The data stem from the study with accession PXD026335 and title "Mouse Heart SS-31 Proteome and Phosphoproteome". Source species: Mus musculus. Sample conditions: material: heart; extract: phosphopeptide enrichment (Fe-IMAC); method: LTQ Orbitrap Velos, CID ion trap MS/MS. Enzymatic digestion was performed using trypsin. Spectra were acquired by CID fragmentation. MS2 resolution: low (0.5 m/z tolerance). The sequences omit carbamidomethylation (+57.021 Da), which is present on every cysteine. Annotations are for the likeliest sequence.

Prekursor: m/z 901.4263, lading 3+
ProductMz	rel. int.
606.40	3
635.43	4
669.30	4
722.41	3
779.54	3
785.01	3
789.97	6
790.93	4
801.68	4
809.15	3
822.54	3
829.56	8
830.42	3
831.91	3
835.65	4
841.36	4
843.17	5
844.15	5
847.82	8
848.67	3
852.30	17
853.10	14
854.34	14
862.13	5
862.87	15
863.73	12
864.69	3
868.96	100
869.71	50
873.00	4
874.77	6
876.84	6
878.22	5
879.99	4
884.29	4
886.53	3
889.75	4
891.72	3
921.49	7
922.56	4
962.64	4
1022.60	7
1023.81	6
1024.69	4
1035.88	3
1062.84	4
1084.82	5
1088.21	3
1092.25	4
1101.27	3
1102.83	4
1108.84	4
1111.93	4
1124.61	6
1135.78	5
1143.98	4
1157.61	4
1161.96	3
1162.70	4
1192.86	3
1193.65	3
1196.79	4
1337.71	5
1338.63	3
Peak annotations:
mz,ion
868.96,p-H3PO4³⁺
847.82,y16²⁺
1022.60,y9
921.49,y8
1124.61,b10
789.97,y15²⁺
1337.71,y12
922.56,y8 isotope
606.40,y5
1338.63,y12 isotope
Putative peptide: RGS[Phospho]VVSEVDDAGISDLTSLDEKSDK - about even or RGSVVS[Phospho]EVDDAGISDLTSLDEKSDK - less likely
The peaks do not settle the modification site.
Protein: Leucine-rich repeat flightless-interacting protein 2 (Lrrfip2, A0A668KLE1)
Residues: 275-299
Species: Mus musculus